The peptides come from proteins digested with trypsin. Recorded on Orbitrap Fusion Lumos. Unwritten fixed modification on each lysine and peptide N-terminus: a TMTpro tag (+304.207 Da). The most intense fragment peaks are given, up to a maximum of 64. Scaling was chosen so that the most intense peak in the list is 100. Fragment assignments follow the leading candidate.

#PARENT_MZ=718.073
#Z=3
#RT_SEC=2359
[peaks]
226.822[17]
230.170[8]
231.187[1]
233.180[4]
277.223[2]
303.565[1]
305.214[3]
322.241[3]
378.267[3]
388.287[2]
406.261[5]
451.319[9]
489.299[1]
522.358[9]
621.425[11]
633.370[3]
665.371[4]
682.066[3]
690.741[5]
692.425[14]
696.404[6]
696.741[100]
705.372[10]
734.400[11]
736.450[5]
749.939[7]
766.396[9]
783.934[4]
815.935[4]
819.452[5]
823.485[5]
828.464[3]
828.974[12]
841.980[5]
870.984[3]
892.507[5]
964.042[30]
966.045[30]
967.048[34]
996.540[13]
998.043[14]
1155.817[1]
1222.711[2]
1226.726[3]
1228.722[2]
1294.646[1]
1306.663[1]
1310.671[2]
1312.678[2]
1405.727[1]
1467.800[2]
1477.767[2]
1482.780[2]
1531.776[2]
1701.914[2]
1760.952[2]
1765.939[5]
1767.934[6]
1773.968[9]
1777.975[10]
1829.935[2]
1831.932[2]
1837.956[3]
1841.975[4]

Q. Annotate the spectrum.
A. 451.319 [y1 +K], 522.358 [y2 +A], 621.425 [y3 +V], 736.450 [y4 +D], 823.485 [y5 +S], 692.425 [y7++ +KQ], 749.939 [y8++ +D], 406.261 [b1 +T], 665.371 [b6++], 1531.776 [b8 +SD], 766.396 [b8++], 815.935 [b9++ +V], 1701.914 [b10 +A], 489.299 [b2-CH4SO], 705.372 [b4-CH4SO], 1467.800 [b8-CH4SO], 378.267 [a1], 696.741 [p-CH4SO+++], 305.214 [tag ion]

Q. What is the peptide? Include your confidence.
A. TM(+15.99)TDKQSDVAK
Estimated probability: 0.99
Alternative assignments: -

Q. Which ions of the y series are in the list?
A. y1, y2, y3, y4, y5, y7 and y8.

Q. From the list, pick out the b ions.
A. b1, b6, b8, b9 and b10.

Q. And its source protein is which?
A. Small ribosomal subunit protein uS2 (rpsB, Q6MGY6), residues 234 to 244.

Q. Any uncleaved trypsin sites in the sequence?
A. n = 1; after K5.